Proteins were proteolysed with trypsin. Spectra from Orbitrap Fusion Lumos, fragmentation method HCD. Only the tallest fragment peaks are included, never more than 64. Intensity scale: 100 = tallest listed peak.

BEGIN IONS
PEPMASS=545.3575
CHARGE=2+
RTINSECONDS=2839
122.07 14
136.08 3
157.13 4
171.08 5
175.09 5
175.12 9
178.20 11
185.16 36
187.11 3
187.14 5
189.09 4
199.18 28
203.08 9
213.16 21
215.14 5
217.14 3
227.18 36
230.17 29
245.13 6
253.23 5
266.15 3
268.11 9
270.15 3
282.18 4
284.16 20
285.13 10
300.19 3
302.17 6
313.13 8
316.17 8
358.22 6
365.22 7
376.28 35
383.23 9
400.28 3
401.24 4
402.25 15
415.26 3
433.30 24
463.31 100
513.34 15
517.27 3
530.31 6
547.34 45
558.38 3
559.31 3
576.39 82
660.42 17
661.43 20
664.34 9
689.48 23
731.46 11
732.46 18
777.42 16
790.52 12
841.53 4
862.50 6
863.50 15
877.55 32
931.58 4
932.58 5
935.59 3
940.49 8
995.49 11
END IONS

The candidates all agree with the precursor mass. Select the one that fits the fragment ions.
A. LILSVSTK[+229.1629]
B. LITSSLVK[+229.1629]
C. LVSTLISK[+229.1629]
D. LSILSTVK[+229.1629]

LVSTLISK[+229.1629], choice C.

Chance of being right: 99%
Peak annotations: {"y1": 376.28, "y2": 463.31, "y3": 576.39, "y4": 689.48, "y5": 790.52, "y6": 877.55, "b2": 213.16, "b3": 300.19, "b4": 401.24, "y3-H2O": 558.38, "b3-H2O": 282.18, "b4-H2O": 383.23, "a2": 185.16, "int(ST-H2O)": 171.08, "int(VS)": 187.11, "int(TL-CO)": 187.14, "int(ST)": 189.09, "int(LI-CO)": 199.18, "int(TL)": 215.14, "int(LI)": 227.18, "int(STL-H2O)": 284.16, "int(STL)": 302.17, "int(STLI)": 415.26, "whole tag": 230.17}